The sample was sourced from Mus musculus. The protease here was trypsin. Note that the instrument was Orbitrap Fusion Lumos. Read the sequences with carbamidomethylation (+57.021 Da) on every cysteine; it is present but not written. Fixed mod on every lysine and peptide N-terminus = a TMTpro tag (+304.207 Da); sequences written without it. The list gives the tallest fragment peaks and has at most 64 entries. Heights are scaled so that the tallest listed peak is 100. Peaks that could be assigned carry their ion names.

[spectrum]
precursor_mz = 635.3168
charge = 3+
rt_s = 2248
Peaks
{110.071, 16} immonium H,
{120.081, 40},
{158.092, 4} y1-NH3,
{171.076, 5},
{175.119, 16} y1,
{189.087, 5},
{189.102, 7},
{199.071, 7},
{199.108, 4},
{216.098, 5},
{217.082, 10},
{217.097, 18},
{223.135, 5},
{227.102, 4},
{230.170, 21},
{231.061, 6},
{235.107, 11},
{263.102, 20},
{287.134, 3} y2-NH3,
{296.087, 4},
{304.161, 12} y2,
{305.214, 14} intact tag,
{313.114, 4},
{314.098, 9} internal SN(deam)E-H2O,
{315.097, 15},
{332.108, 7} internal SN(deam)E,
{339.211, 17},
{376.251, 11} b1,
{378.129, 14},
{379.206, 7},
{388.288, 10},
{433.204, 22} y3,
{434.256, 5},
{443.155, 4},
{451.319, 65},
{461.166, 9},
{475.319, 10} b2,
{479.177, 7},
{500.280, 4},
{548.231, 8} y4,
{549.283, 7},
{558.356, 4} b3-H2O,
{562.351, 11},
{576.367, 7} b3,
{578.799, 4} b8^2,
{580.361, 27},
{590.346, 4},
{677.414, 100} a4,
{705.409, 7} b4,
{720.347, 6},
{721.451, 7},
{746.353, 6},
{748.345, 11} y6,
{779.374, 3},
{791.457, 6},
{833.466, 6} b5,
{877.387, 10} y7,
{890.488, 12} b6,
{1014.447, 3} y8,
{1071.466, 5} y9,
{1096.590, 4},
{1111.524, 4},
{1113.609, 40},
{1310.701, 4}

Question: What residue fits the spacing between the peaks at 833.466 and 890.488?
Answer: The distance between the peaks is 57.022, which fits the residue mass of glycine (G), 57.021.

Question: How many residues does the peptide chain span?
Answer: Number of residues: 14.

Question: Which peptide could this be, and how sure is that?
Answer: {"AVTEQGHELSN(deam)EER": "confident, 99%"}

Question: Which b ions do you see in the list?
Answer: b1, b2, b3, b4, b5, b6 and b8.

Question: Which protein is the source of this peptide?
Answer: 14-3-3 protein beta/alpha (Ywhab, Q9CQV8), residues 30 to 43.